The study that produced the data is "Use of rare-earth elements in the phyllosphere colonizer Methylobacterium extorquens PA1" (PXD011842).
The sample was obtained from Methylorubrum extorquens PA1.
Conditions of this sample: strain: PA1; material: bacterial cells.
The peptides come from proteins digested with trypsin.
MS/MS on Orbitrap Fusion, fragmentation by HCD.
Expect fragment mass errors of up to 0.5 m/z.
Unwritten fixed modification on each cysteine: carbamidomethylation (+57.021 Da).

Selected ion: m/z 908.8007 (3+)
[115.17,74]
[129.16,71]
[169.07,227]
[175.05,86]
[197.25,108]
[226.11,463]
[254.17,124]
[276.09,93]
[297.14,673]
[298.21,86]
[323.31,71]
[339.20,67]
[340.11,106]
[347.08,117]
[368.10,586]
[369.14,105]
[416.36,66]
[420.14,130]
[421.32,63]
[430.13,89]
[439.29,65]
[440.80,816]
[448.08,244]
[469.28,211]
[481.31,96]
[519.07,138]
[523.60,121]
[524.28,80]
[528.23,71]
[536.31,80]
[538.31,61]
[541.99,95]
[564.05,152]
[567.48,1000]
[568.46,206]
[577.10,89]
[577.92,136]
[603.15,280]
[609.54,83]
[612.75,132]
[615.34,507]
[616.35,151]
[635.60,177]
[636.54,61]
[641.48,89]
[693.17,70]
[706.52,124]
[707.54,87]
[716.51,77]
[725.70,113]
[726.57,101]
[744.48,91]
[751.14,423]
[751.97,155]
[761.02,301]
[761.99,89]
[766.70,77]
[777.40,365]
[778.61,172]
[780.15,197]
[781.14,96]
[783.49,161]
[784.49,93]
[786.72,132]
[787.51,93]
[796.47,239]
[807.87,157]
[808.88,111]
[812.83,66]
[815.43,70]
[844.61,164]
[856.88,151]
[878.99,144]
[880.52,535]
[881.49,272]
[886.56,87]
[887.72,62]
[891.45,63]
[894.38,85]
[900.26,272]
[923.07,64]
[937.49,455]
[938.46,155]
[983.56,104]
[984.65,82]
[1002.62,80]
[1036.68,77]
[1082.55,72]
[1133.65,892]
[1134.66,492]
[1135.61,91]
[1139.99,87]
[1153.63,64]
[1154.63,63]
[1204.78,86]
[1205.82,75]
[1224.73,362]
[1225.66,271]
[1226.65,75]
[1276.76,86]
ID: CDATPAKPAAVAAPQAAPVGPPAPSQQR (0.99)
Chemical formula: C117H190N36O37S; Mass error: -0.4 ppm; Observed mass: 2723.380 Da; Residues whose order the peaks leave open: C1-D2, P5-K7, P8-A10, P14-Q15, P22-A23, P24-Q27
Ion assignments: 175.05 (y1), 276.09 (b2), 347.08 (b3), 420.14 (a4), 430.13 (b4-H2O), 440.80 (y8^2+), 448.08 (b4), 469.28 (y9^2+), 541.99 (b11^2+), 567.48 (y11^2+), 612.75 (b13^2+), 615.34 (y5), 725.70 (b15^2+), 744.48 (b7), 751.14 (y15^2+), 761.02 (b16^2+), 777.40 (y16-H2O^2+), 783.49 (y7), 784.49 (y7 M+1), 786.72 (y16^2+), 796.47 (b17^2+), 880.52 (y8), 881.49 (y8 M+1), 894.38 (b19^2+ or b9-H2O), 923.07 (b20^2+), 937.49 (y9), 938.46 (y9 M+1), 983.56 (b10), 984.65 (b10 M+1), 1036.68 (y10), 1082.55 (b11), 1133.65 (y11), 1134.66 (y11 M+1), 1153.63 (b12), 1204.78 (y12), 1205.82 (y12 M+1), 1224.73 (b13), 1225.66 (b13 M+1)